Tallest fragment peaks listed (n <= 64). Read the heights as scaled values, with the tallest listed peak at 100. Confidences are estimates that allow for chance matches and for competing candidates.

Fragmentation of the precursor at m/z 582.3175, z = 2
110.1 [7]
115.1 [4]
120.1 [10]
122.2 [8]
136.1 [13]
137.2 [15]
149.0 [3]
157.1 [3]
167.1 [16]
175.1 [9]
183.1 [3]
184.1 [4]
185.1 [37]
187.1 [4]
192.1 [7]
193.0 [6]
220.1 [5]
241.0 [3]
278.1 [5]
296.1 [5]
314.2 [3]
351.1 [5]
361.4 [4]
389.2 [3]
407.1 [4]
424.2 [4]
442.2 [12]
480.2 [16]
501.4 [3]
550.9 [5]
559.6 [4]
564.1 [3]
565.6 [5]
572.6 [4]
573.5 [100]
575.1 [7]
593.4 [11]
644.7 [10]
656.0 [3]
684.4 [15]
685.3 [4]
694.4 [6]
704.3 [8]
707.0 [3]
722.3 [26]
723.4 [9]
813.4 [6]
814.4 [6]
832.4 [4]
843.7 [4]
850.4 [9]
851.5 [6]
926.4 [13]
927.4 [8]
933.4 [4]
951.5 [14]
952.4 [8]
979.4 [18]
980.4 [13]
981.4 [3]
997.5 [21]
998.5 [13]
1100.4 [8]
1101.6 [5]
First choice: R(+10)ALELEQER(+10)
Est. probability: 0.99
Modifications: a heavy SILAC label on R1 and a heavy SILAC label on R9 | Formula: C35[13C]12H82N8[15N]8O17 | Backbone bonds with an ion: 8 of 8 | Source protein: Moesin (MSN, P26038) | Protein's organism: Homo sapiens | Stretches of unproven order: none
Explained peaks: 167.1 y1-H2O+, 185.1 y1+, 220.1 b2-H2O+, 296.1 y2-H2O+, 314.2 y2+, 351.1 b3+, 407.1 y6++, 424.2 y3-H2O+, 442.2 y3+, 480.2 b4+, 573.5 p-H2O++, 593.4 b5+, 684.4 y5+, 685.3 y5+ iso1, 694.4 a6+, 704.3 b6-H2O+, 722.3 b6+, 723.4 b6+ iso1, 813.4 y6+, 832.4 b7-H2O+, 850.4 b7+, 851.5 b7+ iso1, 926.4 y7+, 927.4 y7+ iso1, 951.5 a8+, 979.4 b8+, 997.5 y8+, 998.5 y8+ iso1

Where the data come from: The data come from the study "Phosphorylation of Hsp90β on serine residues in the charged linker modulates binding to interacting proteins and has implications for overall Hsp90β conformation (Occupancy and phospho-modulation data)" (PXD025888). Source species: Homo sapiens. Which instrument? Orbitrap Fusion. MS2 resolution: low (0.5 m/z tolerance).